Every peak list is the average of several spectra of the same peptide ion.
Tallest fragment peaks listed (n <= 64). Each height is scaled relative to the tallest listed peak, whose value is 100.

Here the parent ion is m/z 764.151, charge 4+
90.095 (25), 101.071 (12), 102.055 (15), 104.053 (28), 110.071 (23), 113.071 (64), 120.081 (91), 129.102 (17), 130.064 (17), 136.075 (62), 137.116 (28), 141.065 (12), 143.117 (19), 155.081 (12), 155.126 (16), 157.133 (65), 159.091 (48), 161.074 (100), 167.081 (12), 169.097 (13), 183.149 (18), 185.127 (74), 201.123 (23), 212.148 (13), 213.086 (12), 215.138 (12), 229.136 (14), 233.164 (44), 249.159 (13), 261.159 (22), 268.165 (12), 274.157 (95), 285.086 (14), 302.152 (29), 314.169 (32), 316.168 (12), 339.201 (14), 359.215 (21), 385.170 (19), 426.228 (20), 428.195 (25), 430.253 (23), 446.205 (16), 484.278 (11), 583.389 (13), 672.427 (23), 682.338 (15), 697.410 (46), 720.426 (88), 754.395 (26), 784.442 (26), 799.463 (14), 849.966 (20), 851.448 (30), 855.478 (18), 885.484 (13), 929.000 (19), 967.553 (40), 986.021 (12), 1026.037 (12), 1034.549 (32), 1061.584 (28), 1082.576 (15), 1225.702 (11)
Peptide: AIMASDLGLNPNSAGSDIR[Label:13C(6)15N(4)]VPLPPLTEER[Label:13C(6)15N(4)] [strong]
Taxon: Escherichia coli; Residues whose order the peaks leave open: A1-I2, A4-N10, G15-D17, I18-V20, P21-L22, P24-E27, E28-R29
Peak labels:
* 102.055 = imm. E
* 104.053 = imm. M
* 157.133 = a(2)
* 185.127 = b(2)
* 314.169 = y(2)
* 316.168 = b(3)
* 426.228 = y(7)(2+)
* 720.426 = y(12)(2+)
* 754.395 = y(6)
* 849.966 = y(15)(2+)
* 851.448 = y(7)
* 885.484 = y(16)(2+)
* 929.000 = y(17)(2+)
* 986.021 = y(18)(2+)
* 1026.037 = y(19)-17(2+)
* 1034.549 = y(19)(2+)
* 1061.584 = y(9)

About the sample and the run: Organism(s): Escherichia coli. Precursor fragmentation: HCD.